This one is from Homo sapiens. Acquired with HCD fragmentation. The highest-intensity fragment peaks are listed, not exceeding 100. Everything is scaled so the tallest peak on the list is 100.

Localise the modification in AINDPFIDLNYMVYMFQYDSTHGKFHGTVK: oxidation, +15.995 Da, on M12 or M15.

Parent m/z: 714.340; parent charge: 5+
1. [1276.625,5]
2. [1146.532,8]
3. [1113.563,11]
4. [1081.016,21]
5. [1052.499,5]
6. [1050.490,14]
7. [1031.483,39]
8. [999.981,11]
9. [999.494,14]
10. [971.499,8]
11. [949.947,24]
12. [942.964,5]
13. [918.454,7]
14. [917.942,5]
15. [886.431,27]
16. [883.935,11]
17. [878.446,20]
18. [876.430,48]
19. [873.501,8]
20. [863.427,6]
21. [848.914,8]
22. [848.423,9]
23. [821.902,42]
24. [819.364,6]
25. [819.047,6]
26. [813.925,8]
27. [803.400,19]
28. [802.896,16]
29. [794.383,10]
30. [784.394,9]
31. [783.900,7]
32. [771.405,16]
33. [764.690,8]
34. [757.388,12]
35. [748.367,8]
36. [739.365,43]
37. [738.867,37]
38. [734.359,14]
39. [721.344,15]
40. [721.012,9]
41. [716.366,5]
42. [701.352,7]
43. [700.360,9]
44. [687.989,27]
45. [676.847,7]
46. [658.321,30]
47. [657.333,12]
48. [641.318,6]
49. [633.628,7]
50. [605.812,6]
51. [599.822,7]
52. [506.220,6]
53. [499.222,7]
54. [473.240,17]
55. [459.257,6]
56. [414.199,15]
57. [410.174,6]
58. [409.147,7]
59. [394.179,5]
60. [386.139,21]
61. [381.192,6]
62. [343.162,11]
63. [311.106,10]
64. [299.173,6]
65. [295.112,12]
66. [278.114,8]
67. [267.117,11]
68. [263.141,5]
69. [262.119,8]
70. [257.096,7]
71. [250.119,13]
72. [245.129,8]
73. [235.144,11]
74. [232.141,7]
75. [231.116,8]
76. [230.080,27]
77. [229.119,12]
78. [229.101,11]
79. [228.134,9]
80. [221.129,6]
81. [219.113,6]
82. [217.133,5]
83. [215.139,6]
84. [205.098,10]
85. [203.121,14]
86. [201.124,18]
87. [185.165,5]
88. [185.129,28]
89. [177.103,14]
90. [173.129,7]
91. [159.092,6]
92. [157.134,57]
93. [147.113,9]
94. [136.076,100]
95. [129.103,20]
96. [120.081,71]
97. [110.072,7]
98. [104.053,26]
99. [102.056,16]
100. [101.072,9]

M15 is the modified position, so the peptide reads AINDPFIDLNYMVYM[Oxidation]FQYDSTHGKFHGTVK. Take y17³⁺ at 687.989, y16²⁺ at 949.947 and y17²⁺ at 1031.483: this evidence fits M15 and not M12.

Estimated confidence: 99%
Fragment ions:
ion	m/z
immonium Y	136.076
immonium F	120.081
a2	157.134
y15²⁺	876.430
y13²⁺+i	739.365
y17²⁺	1031.483
y13²⁺	738.867
b6	658.321
b2	185.129
y17³⁺	687.989
b8	886.431
immonium M	104.053
y16²⁺	949.947
y18²⁺	1081.016
y1-H2O	129.103
y14²⁺+i	803.400
int(TV)	201.124
int(DPFI)	473.240
y14²⁺	802.896
b7	771.405
y18³⁺+i	721.344
b4	414.199
int(MV-CO)	203.121
int(NY-CO)	250.119
int(ID)	229.119
y12²⁺	657.333
int(YM)	295.112
int(YM-CO)	267.117
b10	1113.563
int(VY-CO)	235.144
int(IND)	343.162
y14-NH3²⁺	794.383
int(YM[Oxidation])	311.106
int(IN)	228.134
y18³⁺	721.012
y1	147.113
immonium Q	101.072
y19³⁺	764.690
int(NY)	278.114
int(MV)	231.116
y19²⁺	1146.532
y8	873.501
int(PF)	245.129
y11²⁺	599.822
immonium H	110.072
int(TV-CO)	173.129
int(VYM[Oxidation])	410.174
b3	299.173
y20³⁺	819.047
int(PF-CO)	217.133
int(VY)	263.141
b11	1276.625
int(YMV)	394.179